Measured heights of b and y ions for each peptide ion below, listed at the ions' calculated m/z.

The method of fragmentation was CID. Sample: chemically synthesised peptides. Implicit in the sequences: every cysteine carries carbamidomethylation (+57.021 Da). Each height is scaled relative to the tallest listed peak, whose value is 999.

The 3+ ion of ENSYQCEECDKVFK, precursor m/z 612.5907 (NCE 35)
197.128: 4 = y3++; 244.093: 41 = b2+; 261.176: 22 = y4++;
294.181: 75 = y2+; 331.125: 14 = b3+; 393.250: 43 = y3+;
398.705: 78 = y6++; 463.226: 139 = y7++; 494.188: 11 = b4+;
521.345: 90 = y4+; 527.747: 388 = y8++; 607.763: 37 = y9++;
622.247: 9 = b5+; 636.372: 22 = y5+; 671.792: 999 = y10++;
722.261: 36 = b11++; 753.324: 644 = y11++; 771.795: 10 = b12++;
782.277: 78 = b6+; 796.840: 865 = y12++; 845.330: 14 = b13++;
853.861: 25 = y13++; 911.320: 11 = b7+; 925.445: 50 = y7+;
1040.363: 14 = b8+; 1054.487: 9 = y8+; 1214.518: 1 = y9+;
1315.420: 2 = b10+; 1443.515: 2 = b11+

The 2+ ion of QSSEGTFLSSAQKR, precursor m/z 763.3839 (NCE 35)
303.130: 28 = b3+; 303.214: 28 = y2+; 395.233: 34 = y7++;
431.272: 58 = y3+; 432.173: 81 = b4+; 489.194: 90 = b5+;
502.310: 106 = y4+; 519.291: 228 = y9++; 589.342: 270 = y5+;
590.242: 367 = b6+; 612.323: 79 = y11++; 655.839: 164 = y12++;
676.328: 370 = b13++; 676.374: 370 = y6+; 699.355: 999 = y13++;
737.310: 250 = b7+; 789.458: 210 = y7+; 850.394: 23 = b8+;
936.526: 159 = y8+; 937.426: 173 = b9+; 1024.458: 30 = b10+;
1037.574: 75 = y9+; 1094.595: 186 = y10+; 1095.495: 209 = b11+;
1223.554: 26 = b12+; 1223.638: 26 = y11+; 1310.670: 38 = y12+;
1351.649: 25 = b13+; 1397.702: 30 = y13+

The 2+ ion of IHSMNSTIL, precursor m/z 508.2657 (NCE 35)
235.115: 2 = b4++; 245.186: 109 = y2+; 251.150: 20 = b2+;
292.136: 2 = b5++; 335.652: 7 = b6++; 338.182: 5 = b3+;
346.234: 15 = y3+; 386.176: 75 = b7++; 442.718: 999 = b8++;
451.724: 60 = y8++; 469.223: 27 = b4+; 547.309: 11 = y5+;
583.266: 46 = b5+; 670.298: 30 = b6+; 678.349: 4 = y6+;
765.381: 32 = y7+; 771.345: 414 = b7+; 884.429: 542 = b8+;
902.440: 2 = y8+

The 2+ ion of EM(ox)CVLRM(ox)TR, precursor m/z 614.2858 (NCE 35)
175.119: 114 = y1+; 276.167: 485 = y2+; 277.085: 97 = b2+;
290.155: 33 = y4++; 396.231: 365 = y6++; 403.188: 113 = b6++;
423.202: 527 = y3+; 437.116: 175 = b3+; 476.247: 694 = y7++;
476.706: 694 = b7++; 527.230: 342 = b8++; 536.184: 667 = b4+;
579.303: 999 = y4+; 649.268: 184 = b5+; 692.387: 87 = y5+;
791.456: 111 = y6+; 805.370: 373 = b6+; 951.486: 62 = y7+;
952.405: 361 = b7+; 1053.453: 711 = b8+; 1098.522: 60 = y8+

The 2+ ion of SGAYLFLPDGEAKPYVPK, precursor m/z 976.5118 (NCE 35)
343.234: 6 = y3+; 379.161: 15 = b4+; 492.245: 34 = b5+;
494.777: 2 = y9++; 506.297: 6 = y4+; 552.290: 11 = y10++;
600.817: 23 = y11++; 603.350: 132 = y5+; 639.314: 100 = b6+;
657.359: 10 = y12++; 675.340: 1 = b13++; 730.893: 46 = y13++;
731.445: 36 = y6+; 752.398: 150 = b7+; 787.435: 40 = y14++;
802.482: 52 = y7+; 805.398: 3 = b15++; 849.451: 10 = b8+;
854.933: 6 = b16++; 868.967: 40 = y15++; 903.459: 7 = b17++;
904.485: 13 = y16++; 931.525: 37 = y8+; 932.996: 22 = y17++;
964.477: 26 = b9+; 988.546: 129 = y9+; 1021.499: 4 = b10+;
1103.573: 21 = y10+; 1150.542: 30 = b11+; 1200.626: 999 = y11+;
1221.579: 36 = b12+; 1313.710: 229 = y12+; 1349.674: 59 = b13+;
1446.726: 2 = b14+; 1460.778: 166 = y13+; 1573.862: 20 = y14+;
1609.790: 19 = b15+; 1708.858: 265 = b16+; 1736.926: 1 = y15+;
1805.911: 1 = b17+

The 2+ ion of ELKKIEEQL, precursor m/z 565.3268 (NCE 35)
243.134: 224 = b2+; 250.166: 1 = b4++; 260.160: 162 = y2+;
306.708: 1 = b5++; 371.229: 157 = b3+; 380.216: 9 = y6++;
389.203: 109 = y3+; 435.750: 105 = b7++; 444.263: 283 = y7++;
499.779: 842 = b8++; 500.806: 999 = y8++; 518.246: 56 = y4+;
612.408: 119 = b5+; 631.330: 81 = y5+; 741.451: 174 = b6+;
759.425: 380 = y6+; 870.493: 195 = b7+; 887.520: 190 = y7+;
998.552: 43 = b8+; 1000.604: 1 = y8+

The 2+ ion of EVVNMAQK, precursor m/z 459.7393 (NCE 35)
147.113: 165 = y1+; 229.118: 78 = b2+; 239.128: 4 = y4++;
275.171: 108 = y2+; 296.150: 10 = y5++; 328.187: 65 = b3+;
346.208: 844 = y3+; 395.218: 12 = y7++; 442.230: 772 = b4+;
477.249: 328 = y4+; 573.270: 23 = b5+; 591.292: 999 = y5+;
644.307: 19 = b6+; 690.360: 284 = y6+; 772.366: 58 = b7+;
789.429: 9 = y7+

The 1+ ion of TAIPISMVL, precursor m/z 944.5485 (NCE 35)
383.229: 23 = b4+; 496.313: 54 = b5+; 583.345: 60 = b6+;
659.380: 757 = y6+; 714.385: 269 = b7+; 772.464: 98 = y7+;
813.454: 999 = b8+

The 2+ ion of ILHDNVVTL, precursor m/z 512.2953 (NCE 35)
227.175: 3 = b2+; 233.150: 553 = y2+; 240.134: 1 = b4++;
297.156: 1 = b5++; 332.218: 59 = y3+; 346.690: 3 = b6++;
364.234: 10 = b3+; 396.224: 35 = b7++; 399.211: 1 = y7++;
431.286: 7 = y4+; 446.748: 462 = b8++; 455.753: 7 = y8++;
479.261: 8 = b4+; 545.329: 2 = y5+; 593.304: 9 = b5+;
660.356: 3 = y6+; 692.373: 146 = b6+; 791.441: 999 = b7+;
797.415: 5 = y7+; 892.489: 189 = b8+; 910.499: 4 = y8+

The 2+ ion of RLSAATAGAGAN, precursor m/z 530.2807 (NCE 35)
204.098: 49 = y2+; 261.119: 155 = y3+; 270.192: 21 = b2+;
332.156: 60 = y4+; 336.195: 1 = b7++; 357.224: 27 = b3+;
364.706: 23 = b8++; 389.178: 225 = y5+; 400.225: 110 = b9++;
428.735: 844 = b10++; 460.215: 184 = y6+; 464.254: 999 = b11++;
499.299: 229 = b5+; 561.263: 150 = y7+; 600.346: 234 = b6+;
632.300: 39 = y8+; 671.383: 413 = b7+; 703.337: 24 = y9+;
728.405: 140 = b8+; 790.369: 24 = y10+; 799.442: 588 = b9+;
856.464: 244 = b10+; 903.453: 1 = y11+; 927.501: 664 = b11+

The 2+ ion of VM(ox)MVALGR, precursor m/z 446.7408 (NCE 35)
175.119: 23 = y1+; 232.140: 67 = y2+; 247.111: 240 = b2+;
258.169: 3 = y5++; 323.689: 9 = y6++; 345.224: 79 = y3+;
378.152: 166 = b3+; 397.207: 169 = y7++; 416.262: 276 = y4+;
477.220: 88 = b4+; 515.330: 239 = y5+; 548.257: 27 = b5+;
646.370: 999 = y6+; 661.341: 49 = b6+; 718.363: 17 = b7+;
793.406: 35 = y7+